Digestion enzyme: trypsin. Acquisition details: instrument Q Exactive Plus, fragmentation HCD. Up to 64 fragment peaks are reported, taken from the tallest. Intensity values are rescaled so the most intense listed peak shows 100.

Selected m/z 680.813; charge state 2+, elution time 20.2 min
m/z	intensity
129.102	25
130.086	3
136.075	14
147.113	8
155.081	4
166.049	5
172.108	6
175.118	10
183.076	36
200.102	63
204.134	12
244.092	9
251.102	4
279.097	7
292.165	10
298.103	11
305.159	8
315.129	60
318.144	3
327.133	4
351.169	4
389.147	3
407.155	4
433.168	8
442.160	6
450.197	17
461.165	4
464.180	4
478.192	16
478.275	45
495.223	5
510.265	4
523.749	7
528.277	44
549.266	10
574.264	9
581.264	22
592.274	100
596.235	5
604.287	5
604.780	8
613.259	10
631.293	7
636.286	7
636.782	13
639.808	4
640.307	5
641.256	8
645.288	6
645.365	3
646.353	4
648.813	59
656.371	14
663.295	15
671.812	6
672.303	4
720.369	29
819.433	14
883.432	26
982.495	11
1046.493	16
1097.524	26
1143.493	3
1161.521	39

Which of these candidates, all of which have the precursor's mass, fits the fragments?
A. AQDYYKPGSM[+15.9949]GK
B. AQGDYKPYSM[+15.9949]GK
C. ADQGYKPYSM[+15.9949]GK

A (AQDYYKPGSM[+15.9949]GK). Matched b and y ions: 16 for A, 7 for B and 7 for C.

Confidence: almost certain
Fragment ions: y1-H2O 129.102; y1-NH3 130.086; Y immonium 136.075; y1 147.113; internal PG 155.081; a2 172.108; b2-NH3 183.076; b2 200.102; y2 204.134; internal QD 244.092; internal DY-CO 251.102; internal DY 279.097; internal YK 292.165; b3-NH3 298.103; b3 315.129; internal YY 327.133; y3 351.169; internal PGSM[+15.9949] 389.147; internal QDY 407.155; internal DYY 442.160; a4 450.197; b4-NH3 461.165; b4 478.192; y5 495.223; y9 2+ 523.749; y6-CH4SO 528.277; y10-CH4SO 2+ 549.266; y6-H2O 574.264; y10 2+ 581.264; y6 592.274; a5 613.259; y11-H2O 2+ 636.286; y11-NH3 2+ 636.782; b5 641.256; y11 2+ 645.288; parent-CH4SO 2+ 648.813; y7-CH4SO 656.371; parent-H2O 2+ 671.812; parent-NH3 2+ 672.303; y7 720.369; y8-CH4SO 819.433; y8 883.432; y9-CH4SO 982.495; y9 1046.493; y10-CH4SO 1097.524; y10 1161.521